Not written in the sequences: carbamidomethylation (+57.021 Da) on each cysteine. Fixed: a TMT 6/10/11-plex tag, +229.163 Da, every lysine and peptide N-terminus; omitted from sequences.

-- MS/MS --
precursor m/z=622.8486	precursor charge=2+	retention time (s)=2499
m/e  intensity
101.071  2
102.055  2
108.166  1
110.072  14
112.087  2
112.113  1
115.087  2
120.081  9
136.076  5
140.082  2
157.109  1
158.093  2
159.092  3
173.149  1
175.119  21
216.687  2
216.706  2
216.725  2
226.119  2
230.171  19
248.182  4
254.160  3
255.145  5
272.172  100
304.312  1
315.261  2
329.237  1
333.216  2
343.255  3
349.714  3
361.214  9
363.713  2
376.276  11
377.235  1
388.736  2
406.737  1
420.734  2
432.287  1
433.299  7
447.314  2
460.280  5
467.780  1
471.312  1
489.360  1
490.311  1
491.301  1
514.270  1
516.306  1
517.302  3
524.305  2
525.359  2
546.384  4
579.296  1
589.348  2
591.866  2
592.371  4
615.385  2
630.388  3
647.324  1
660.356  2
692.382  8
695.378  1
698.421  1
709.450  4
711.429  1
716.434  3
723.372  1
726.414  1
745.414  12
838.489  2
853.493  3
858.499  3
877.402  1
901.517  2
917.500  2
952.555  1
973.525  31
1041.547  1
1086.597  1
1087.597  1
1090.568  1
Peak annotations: R-17 immonium (112.09), y_1-18 (157.11), y_1-17 (158.09), y_1 (175.12), intact tag (230.17), y_2-18 (254.16), y_2-17 (255.15), y_2 (272.17), a_1 (333.22), b_1 (361.21), a_2 (432.29), b_2 (460.28), b_3 (517.30), b_4 (630.39), b_5 (745.41), b_6 (858.50), b_7 (973.53)
Top hit: MVGLDIDPR [99%]
Formula: C51[13C]4H94N13[15N]O16S; Error: +2.3 ppm; Bond coverage: 8 of 8; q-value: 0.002; Protein: RNA methyltransferase (Mepce, G3V656); Protein positions: 441-449; Measured neutral mass: 1243.683 Da; Residues the ladder does not order: none
Probably mixed in: LM[Oxidation]VHNWEYLGK [z=3] - y_1 (376.28), y_2 (433.30), y_3 (546.38), y_4 (709.45), b_4 (726.41), y_5 (838.49)

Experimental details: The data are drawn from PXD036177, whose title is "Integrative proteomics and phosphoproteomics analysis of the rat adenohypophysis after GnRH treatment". Sample from Rattus norvegicus. Protease: trypsin. Fragment spectra were generated by HCD and measured on Q Exactive HF.